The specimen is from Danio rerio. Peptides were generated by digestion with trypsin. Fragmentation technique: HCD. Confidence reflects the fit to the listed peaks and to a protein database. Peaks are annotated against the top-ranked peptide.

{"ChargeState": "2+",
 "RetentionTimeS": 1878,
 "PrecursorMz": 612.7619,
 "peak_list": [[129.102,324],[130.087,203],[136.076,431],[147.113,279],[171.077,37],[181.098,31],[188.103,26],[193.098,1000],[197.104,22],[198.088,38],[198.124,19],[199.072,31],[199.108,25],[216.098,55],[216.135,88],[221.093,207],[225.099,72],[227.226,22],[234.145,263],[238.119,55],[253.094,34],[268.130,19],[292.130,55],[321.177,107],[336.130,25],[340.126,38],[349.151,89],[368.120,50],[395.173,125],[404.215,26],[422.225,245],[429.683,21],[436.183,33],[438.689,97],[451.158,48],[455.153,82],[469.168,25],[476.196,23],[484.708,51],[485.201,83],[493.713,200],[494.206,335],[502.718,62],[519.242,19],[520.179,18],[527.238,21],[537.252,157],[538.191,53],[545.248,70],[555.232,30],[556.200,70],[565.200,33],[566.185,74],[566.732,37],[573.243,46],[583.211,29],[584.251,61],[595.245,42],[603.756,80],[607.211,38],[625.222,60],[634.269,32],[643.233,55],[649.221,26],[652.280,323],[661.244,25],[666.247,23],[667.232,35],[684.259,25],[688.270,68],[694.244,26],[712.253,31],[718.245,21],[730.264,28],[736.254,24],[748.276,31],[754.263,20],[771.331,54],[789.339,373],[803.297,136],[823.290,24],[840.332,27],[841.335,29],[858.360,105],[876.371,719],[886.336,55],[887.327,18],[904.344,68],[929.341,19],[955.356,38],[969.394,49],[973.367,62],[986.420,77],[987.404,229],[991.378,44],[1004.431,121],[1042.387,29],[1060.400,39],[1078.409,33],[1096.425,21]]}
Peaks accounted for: 193.098: a2+, 876.371: y8+, 136.076: imm. Y, 789.339: y7+, 494.206: y9-NH3++, 129.102: y1-H2O+, 652.280: y6+, 147.113: y1+, 234.145: y2+, 422.225: y4+, 987.404: y9-NH3+, 221.093: b2+, 130.087: y1-NH3+, 493.713: y9-H2O++, 537.252: y5+, 803.297: b7+, 395.173: y7++, 1004.431: y9+, 321.177: y3+, 858.360: y8-H2O+, 438.689: y8++, 349.151: b3+, 216.135: y2-H2O+, 455.153: SHDD internal, 603.756: precursor-H2O++, 986.420: y9-H2O+, 225.099: SH internal, 545.248: a5+, 904.344: b8+, 688.270: b6+, 502.718: y9++, 973.367: b9-H2O+, 584.251: y10++, 292.130: YQ internal, 216.098: QS internal, 886.336: b8-H2O+, 771.331: y7-H2O+, 368.120: HDD internal, 573.243: b5+, 991.378: b9+, 1060.400: b10-H2O+, 198.088: QS-H2O internal, 340.126: SHD internal, 253.094: HD internal, 436.183: b4+, 1078.409: b10+, 634.269: y6-H2O+, 555.232: b5-H2O+, 188.103: QS-CO internal, 404.215: y4-H2O+, 469.168: HDDT internal, 197.104: SH-CO internal, 429.683: y8-H2O++, 519.242: y5-H2O+, 887.327: b8-NH3+
Candidate peptides:
- GYQSHDDTSSK, 99%
Modifications: none
Molecular formula: C49H73N15O22
Calculated monoisotopic mass: 1223.5055 Da
Error: +3.1 ppm
Share of listed intensity explained: 83%
Bond coverage: 10 of 10
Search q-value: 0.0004
Protein's organism: Danio rerio
Specificity: one end was not made by the enzyme
Order not fixed by the main ion series: none